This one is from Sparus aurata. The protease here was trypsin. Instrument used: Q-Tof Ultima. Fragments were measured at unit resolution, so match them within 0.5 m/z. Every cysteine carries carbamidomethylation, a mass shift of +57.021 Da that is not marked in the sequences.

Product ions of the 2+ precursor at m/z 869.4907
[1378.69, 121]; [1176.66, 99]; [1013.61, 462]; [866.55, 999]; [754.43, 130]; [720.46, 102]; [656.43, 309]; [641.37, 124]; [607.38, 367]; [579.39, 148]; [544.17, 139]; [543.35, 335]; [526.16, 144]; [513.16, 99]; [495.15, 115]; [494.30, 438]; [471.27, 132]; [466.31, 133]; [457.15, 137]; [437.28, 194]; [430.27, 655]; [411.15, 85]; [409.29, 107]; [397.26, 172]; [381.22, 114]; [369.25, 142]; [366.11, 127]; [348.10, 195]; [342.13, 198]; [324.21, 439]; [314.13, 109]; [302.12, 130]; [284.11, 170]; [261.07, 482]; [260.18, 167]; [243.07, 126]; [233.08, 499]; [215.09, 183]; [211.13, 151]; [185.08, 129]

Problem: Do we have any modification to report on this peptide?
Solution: The answer is no.

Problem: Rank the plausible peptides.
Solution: EMVDSYFPILIGIIK
Probability correct: 99%
Alternatives: none in contention

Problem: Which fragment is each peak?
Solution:
ion	m/z
y2	260.18
y4	430.27
y5	543.35
y6	656.43
y8	866.55
y9	1013.61
y10	1176.66
y12	1378.69
b2	261.07
b2-H2O	243.07
b3-H2O	342.13
b4-H2O	457.15
a2	233.08

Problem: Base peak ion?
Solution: m/z 866.55, ion y8, the last 8 residues (PILIGIIK), charge 1+.

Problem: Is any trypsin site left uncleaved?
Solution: There are none.

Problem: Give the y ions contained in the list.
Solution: y2, y4, y5, y6, y8, y9, y10 and y12.